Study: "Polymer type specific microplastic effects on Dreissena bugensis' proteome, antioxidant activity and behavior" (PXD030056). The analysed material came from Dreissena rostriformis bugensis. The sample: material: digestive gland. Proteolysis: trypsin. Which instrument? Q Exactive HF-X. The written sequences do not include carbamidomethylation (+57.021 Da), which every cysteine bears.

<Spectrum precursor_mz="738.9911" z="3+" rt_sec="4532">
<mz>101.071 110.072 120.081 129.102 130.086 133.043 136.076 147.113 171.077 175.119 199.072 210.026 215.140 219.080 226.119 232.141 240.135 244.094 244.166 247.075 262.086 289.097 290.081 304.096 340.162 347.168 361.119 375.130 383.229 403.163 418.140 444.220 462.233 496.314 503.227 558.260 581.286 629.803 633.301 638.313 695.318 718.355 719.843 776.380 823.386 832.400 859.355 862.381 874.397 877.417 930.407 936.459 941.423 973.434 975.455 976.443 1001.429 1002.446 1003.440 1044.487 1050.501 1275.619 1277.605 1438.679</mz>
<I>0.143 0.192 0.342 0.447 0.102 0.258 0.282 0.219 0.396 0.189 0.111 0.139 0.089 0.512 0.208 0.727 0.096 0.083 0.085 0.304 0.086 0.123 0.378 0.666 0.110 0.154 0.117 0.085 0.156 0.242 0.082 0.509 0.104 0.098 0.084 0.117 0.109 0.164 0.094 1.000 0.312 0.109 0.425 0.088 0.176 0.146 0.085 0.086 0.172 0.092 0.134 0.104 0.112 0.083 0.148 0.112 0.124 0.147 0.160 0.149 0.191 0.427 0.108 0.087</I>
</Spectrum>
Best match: DMGACEIYPQNIQHNPN[Deamidated]GR, 99%
Chemical formula: C91H139N29O32S2; Calculated monoisotopic mass: 2213.9582 Da; Precursor mass error: -3.1 ppm; Share of listed intensity explained: 67%; Bond coverage: 15 of 18; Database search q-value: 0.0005
Peak annotations:
175.119	y1
232.141	y2
347.168	y3
444.220	y4
558.260	y5
695.318	y6
823.386	y7
936.459	y8
1050.501	y9
1275.619	y11
638.313	y11^2
1438.679	y12
719.843	y12^2
776.380	y13^2
247.075	b2
304.096	b3
375.130	b4
629.803	y11-17^2
832.400	y14-17^2
976.443	y17-17^2
219.080	a2
226.119	PQ internal
262.086	CE-28 internal
289.097	GAC internal
290.081	CE internal
340.162	PQN internal
361.119	ACE internal
403.163	CEI internal
418.140	GACE internal
503.227	YPQN internal
101.071	imm. Q
110.072	imm. H
133.043	imm. C(cam)
136.076	imm. Y